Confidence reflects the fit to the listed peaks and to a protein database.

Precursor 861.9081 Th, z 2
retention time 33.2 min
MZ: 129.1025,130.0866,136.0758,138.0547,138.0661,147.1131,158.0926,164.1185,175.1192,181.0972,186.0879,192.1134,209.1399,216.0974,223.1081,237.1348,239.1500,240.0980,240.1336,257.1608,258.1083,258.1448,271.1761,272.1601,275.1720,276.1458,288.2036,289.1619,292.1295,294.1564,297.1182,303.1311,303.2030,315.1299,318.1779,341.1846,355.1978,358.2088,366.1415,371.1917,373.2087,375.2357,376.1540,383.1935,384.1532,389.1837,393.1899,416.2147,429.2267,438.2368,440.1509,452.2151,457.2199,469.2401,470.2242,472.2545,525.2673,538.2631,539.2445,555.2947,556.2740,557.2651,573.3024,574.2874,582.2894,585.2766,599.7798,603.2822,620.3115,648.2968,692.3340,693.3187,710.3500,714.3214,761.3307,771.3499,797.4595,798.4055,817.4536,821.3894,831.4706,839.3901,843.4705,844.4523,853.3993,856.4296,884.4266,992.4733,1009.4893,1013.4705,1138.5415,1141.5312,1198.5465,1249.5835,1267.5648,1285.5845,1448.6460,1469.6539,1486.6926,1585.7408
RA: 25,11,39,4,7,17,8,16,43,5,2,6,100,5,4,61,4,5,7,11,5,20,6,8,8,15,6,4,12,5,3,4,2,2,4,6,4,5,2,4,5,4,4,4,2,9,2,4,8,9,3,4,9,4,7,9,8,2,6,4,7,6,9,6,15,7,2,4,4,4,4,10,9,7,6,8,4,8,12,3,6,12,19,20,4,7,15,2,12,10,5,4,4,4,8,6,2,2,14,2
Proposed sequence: HVGYQEGIEQGSYQK - 0.99
Modified residues: none; Error: +0.4 ppm; Measured neutral mass: 1721.802 Da
Ion assignments:
129.1025 y1-H2O
130.0866 y1-NH3
136.0758 imm. Y
147.1131 y1
158.0926 internal QG-CO
186.0879 internal QG
209.1399 a2
237.1348 b2
240.0980 internal QE-H2O
257.1608 y2-H2O
258.1083 internal QE
258.1448 y2-NH3
275.1720 y2
276.1458 b3-H2O
292.1295 internal YQ
294.1564 b3
297.1182 internal QEG-H2O
315.1299 internal QEG
371.1917 internal IEQ
429.2267 a4
438.2368 y3
457.2199 b4
525.2673 y4
582.2894 y5
585.2766 b5
599.7798 b11^2+
692.3340 y6-H2O
693.3187 y6-NH3
710.3500 y6
714.3214 b6
771.3499 b7
839.3901 y7
853.3993 precursor-NH3^2+
856.4296 a8
884.4266 b8
992.4733 y9-NH3
1009.4893 y9
1013.4705 b9
1138.5415 y10
1141.5312 b10
1198.5465 b11
1267.5648 b12-H2O
1285.5845 b12
1448.6460 b13
1469.6539 y13-NH3
1486.6926 y13
1585.7408 y14

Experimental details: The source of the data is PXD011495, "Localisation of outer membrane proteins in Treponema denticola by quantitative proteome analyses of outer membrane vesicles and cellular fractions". This sample is of Treponema denticola ATCC 35405 origin. Protein cleavage by trypsin. MS instrument: Q Exactive | fragmentation: HCD.